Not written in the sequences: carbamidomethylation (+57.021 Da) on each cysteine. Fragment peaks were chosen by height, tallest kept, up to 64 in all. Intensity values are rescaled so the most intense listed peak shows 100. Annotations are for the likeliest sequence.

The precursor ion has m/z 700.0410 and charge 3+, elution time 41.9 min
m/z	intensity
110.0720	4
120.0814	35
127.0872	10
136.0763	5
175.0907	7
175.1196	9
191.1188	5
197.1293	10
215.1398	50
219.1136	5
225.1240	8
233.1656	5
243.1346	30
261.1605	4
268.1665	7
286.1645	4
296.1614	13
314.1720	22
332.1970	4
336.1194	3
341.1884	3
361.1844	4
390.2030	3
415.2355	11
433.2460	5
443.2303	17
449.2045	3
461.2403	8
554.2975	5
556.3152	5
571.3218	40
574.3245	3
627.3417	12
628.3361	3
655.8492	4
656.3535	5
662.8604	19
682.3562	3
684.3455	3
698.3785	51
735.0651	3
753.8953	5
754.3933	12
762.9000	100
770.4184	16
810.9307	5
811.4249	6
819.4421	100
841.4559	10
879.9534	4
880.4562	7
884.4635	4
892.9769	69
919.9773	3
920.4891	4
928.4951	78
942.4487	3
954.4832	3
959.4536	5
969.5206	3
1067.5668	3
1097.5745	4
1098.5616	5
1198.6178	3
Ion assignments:
imm. F 120.08
y1 175.12
AF-CO internal 191.12
a2 215.14
AF internal 219.11
b2-H2O 225.12
FL-CO internal 233.17
b2 243.13
FL internal 261.16
PLG internal 268.17
y5²⁺ 286.16
b3-H2O 296.16
b3 314.17
LAF internal 332.20
y6-H2O²⁺ 341.19
y3 361.18
FLE internal 390.20
a4 433.25
b4-H2O 443.23
b4 461.24
y5-NH3 554.30
b5-H2O 556.32
y5 571.32
b5 574.32
y11²⁺ 627.34
b12-H2O²⁺ 655.85
b12-H2O²⁺ iso1 656.35
y12²⁺ 662.86
y6-NH3 682.36
y13²⁺ 698.38
y14-H2O²⁺ 753.90
y14-NH3²⁺ 754.39
y14²⁺ 762.90
y7 770.42
y15-NH3²⁺ 810.93
y15²⁺ 819.44
y8 841.46
y16-NH3²⁺ 884.46
y16²⁺ 892.98
y17-NH3²⁺ 919.98
y17²⁺ 928.50
y9 969.52
y10 1097.57
Proposed sequence: ELAFLEAARQQAAQPLGER
Confidence: high, 99%
Modified residues: none
Molecular formula: C91H148N28O29
Calculated monoisotopic mass: 2097.0967 Da
Precursor error: +2.1 ppm
Bonds covered: 14 of 18
Protein match: Ethanolamine-phosphate cytidylyltransferase (PCYT2, Q99447)

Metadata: Source organism: Homo sapiens. The digesting enzyme was trypsin. Fragmented by HCD.